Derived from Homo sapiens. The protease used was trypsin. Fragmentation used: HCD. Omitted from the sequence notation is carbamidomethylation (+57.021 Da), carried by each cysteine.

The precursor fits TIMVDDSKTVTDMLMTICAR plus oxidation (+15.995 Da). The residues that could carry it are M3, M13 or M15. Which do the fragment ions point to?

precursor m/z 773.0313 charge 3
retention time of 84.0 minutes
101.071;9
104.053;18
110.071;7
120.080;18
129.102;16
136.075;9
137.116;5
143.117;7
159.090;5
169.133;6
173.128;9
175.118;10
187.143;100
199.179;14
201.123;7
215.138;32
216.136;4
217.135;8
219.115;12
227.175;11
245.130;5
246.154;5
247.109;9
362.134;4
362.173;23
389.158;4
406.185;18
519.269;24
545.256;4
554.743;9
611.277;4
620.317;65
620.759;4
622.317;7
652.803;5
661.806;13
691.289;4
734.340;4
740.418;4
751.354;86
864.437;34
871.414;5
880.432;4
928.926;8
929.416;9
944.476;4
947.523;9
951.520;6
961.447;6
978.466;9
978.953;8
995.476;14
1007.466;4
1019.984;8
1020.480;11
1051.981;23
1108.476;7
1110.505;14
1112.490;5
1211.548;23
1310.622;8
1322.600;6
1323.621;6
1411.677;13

Modification site M3, peptide TIM(+15.99)VDDSKTVTDMLMTICAR. M3, not M13, is consistent with b3+ at 362.173, y9+ at 1110.505 and y10+ at 1211.548. M3 fits y6+ at 751.354, y7+ at 864.437 and y10+ at 1211.548; the alternative, M15, fails to.

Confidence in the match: 99%
Explained peaks:
y1+	175.118
y2+	246.154
y3+	406.185
y4+	519.269
y5+	620.317
y6+	751.354
y7+	864.437
y8+	995.476
y9+	1110.505
y10+	1211.548
y11+	1310.622
y12+	1411.677
y15++	871.414
y16++	928.926
y17++	978.466
y18++	1051.981
b2+	215.138
b3+	362.173
b6+	691.289
b9+	1007.466
b12+	1322.600
b12++	661.806
y3-NH3+	389.158
y18-CH4SO++	1019.984
b10-NH3++	545.256
b12-H2O++	652.803
a2+	187.143
internal TV-CO	173.128
internal TV	201.123
internal ML-CO	217.135
internal M(+15.99)V-CO	219.115
internal ML	245.130
internal M(+15.99)V	247.109
internal M(+15.99)VD	362.134
imm(M)	104.053
y18-CH4SO++ iso1	1020.480